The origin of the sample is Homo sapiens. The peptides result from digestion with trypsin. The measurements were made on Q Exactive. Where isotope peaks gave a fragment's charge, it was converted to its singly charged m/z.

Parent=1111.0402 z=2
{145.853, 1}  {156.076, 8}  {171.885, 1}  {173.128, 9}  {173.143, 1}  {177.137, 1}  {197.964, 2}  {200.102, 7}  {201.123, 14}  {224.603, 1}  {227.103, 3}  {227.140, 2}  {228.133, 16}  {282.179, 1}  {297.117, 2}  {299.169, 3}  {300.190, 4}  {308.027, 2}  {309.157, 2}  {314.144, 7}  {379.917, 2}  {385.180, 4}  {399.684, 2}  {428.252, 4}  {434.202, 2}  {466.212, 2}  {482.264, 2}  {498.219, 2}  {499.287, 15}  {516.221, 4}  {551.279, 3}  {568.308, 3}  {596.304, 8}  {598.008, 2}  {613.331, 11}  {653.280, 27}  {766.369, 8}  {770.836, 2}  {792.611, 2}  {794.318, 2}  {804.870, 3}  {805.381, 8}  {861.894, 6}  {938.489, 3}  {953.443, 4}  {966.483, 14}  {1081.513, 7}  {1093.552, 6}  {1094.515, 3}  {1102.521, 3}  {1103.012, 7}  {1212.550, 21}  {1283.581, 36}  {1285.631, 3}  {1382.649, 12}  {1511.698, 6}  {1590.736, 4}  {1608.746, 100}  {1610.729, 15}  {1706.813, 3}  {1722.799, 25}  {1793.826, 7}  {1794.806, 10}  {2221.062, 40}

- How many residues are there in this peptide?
  Its length is 20 residues.

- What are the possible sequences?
  SLVQANPEVAMDSIIHMTQH
Match probability: 0.99
Not ruled out: none found

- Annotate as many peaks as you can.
  156.076 y1, 385.180 y3, 516.221 y4, 653.280 y5, 766.369 y6, 966.483 y8, 1081.513 y9, 1212.550 y10, 1283.581 y11, 1382.649 y12, 1511.698 y13, 1608.746 y14, 804.870 y14++, 1722.799 y15, 861.894 y15++, 1793.826 y16, 201.123 b2, 300.190 b3, 428.252 b4, 499.287 b5, 613.331 b6, 938.489 b9, 498.219 y4-H2O, 1590.736 y14-H2O, 282.179 b3-H2O, 482.264 b5-NH3, 596.304 b6-NH3, 173.128 a2, 1102.521 precursor-NH3++, 2221.062 precursor, 200.102 int QA, 227.103 int PE, 228.133 int VQ, 299.169 int VQA, 314.144 int QAN

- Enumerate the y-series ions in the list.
  y1, y3, y4, y5, y6, y8, y9, y10, y11, y12, y13, y14, y15 and y16.

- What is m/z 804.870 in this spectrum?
  The peak at m/z 804.870 is the ion y14++, which here means the last 14 residues (PEVAMDSIIHMTQH), charge 2+.

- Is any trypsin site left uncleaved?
  The peptide contains none.

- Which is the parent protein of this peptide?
  Acetyl-CoA carboxylase 1 (ACACA, Q13085), residues 2306 to 2325.